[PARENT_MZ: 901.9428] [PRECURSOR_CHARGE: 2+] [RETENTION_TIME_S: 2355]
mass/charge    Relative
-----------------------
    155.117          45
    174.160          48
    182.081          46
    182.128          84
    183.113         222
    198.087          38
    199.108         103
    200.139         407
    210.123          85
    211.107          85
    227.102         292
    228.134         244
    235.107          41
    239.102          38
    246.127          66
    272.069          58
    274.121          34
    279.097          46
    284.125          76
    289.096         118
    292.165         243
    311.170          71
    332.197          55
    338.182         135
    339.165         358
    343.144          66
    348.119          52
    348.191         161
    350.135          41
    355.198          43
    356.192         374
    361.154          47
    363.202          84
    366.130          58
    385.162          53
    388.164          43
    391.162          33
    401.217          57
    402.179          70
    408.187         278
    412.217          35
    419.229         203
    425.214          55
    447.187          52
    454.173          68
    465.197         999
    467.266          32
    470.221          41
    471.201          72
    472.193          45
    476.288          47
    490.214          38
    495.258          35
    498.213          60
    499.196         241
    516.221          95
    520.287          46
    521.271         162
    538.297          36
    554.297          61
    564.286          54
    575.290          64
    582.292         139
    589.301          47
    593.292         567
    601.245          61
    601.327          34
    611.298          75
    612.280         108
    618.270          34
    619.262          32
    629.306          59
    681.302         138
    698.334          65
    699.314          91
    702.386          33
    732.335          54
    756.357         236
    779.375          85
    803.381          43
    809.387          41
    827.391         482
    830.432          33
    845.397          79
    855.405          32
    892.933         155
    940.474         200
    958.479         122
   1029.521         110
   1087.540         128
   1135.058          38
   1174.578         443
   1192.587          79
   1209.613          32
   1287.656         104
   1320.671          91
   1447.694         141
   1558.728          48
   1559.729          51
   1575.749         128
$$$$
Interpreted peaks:
  182.081 y1
  199.108 PE-CO internal
  200.139 a2
  210.123 b2-H2O
  211.107 b2-NH3
  227.102 PE internal
  228.134 b2
  235.107 SF internal
  239.102 y2
  246.127 C(+57.02)I-CO internal
  274.121 C(+57.02)I internal
  284.125 PEG internal
  289.096 QC(+57.02) internal
  292.165 YK internal
  332.197 FIA internal
  338.182 b3-H2O
  339.165 b3-NH3
  343.144 C(+57.02)IS-H2O internal
  348.191 ISF internal
  350.135 y3-H2O
  355.198 KPE internal
  356.192 b3
  361.154 C(+57.02)IS internal
  363.202 AYK internal
  388.164 VQC(+57.02) internal
  402.179 QC(+57.02)I internal
  412.217 KPEG internal
  419.229 SFIA internal
  447.187 y4-H2O
  465.197 y4
  476.288 IAYK internal
  495.258 FIAY internal
  498.213 b4-H2O
  499.196 b4-NH3
  516.221 b4
  593.292 y5
  611.298 b5-H2O
  612.280 b5-NH3
  629.306 b5
  698.334 b6-H2O
  699.314 b6-NH3
  756.357 y6
  779.375 y13-H2O++
  809.387 y7-H2O
  827.391 y7
  845.397 b7-H2O
  892.933 p-H2O++
  940.474 y8
  958.479 b8-H2O
  1029.521 b9-H2O
  1087.540 y9
  1174.578 y10
  1192.587 b10-H2O
  1287.656 y11
  1320.671 b11-H2O
  1447.694 y12
  1558.728 y13-NH3
  1559.729 y13-NH3 isotope
  1575.749 y13
Best candidate: QVQC(+57.02)ISFIAYKPEGY
Probability: 99%
Mods: carbamidomethylation on C4 | Elemental formula: C83H123N19O24S | Theoretical neutral mass: 1801.8709 Da | Cleavages seen: 12 of 14 | Neutral mass: 1801.871 Da | Order taken from the database: Q1-V2, P12-E13

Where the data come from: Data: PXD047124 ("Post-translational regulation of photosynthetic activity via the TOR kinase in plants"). Organism: Nicotiana benthamiana. Sample details: material: leaf; treatment: biotin labelling; time: 30 min; extract: streptavidin enrichment of biotinylated proteins. Digestion enzyme: trypsin. Instrument: Q Exactive (fragmentation by HCD).